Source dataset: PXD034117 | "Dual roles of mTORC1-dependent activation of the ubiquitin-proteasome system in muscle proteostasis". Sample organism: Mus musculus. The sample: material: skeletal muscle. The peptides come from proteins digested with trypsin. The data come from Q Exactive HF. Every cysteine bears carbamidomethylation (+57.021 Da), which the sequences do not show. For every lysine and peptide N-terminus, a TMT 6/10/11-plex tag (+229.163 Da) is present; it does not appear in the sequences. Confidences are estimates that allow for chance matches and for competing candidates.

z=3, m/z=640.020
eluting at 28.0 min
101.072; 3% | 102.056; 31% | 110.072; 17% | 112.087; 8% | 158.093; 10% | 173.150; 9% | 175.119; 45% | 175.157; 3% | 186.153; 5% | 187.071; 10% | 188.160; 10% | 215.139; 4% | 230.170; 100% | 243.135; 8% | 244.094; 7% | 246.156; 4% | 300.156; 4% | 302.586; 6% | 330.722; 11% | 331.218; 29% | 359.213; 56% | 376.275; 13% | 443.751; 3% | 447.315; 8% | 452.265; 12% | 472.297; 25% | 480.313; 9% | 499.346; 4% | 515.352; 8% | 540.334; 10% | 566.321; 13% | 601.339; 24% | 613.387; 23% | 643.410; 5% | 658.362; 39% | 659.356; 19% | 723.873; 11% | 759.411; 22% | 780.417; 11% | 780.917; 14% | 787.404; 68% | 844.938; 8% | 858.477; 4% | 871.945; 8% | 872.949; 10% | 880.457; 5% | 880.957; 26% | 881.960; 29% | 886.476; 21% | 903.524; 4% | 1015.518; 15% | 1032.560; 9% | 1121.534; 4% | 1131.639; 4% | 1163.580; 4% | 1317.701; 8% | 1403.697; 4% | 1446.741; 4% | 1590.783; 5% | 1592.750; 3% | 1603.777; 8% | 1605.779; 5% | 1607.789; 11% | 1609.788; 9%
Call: ELEGEVENEQKR
Confidence: probable, 90%
Theoretical neutral mass: 1917.0209 Da
Matched intensity: 72%
Cleavages seen: 9 of 11
Order not shown by the fragments: N8-E9, Q10-K11
Identified fragments:
ion	m/z
y1	175.119
y3++	330.722
y5	903.524
y5++	452.265
y6	1032.560
y7	1131.639
y7++	566.321
y9	1317.701
y9++	659.356
y10	1446.741
y10++	723.873
y11++	780.417
b1	359.213
b2	472.297
b3	601.339
b4	658.362
b5	787.404
b6	886.476
b7	1015.518
y1-NH3	158.093
y2-NH3	515.352
y3-NH3	643.410
y5-NH3++	443.751
a1	331.218
a5	759.411
a6	858.477
internal EG	187.071
internal LE-CO	215.139
internal LE	243.135
internal EN	244.094
internal LEG	300.156
imm(Q)	101.072
imm(E)	102.056
imm(R-NH3)	112.087
intact tag	230.170
y11++ iso1	780.917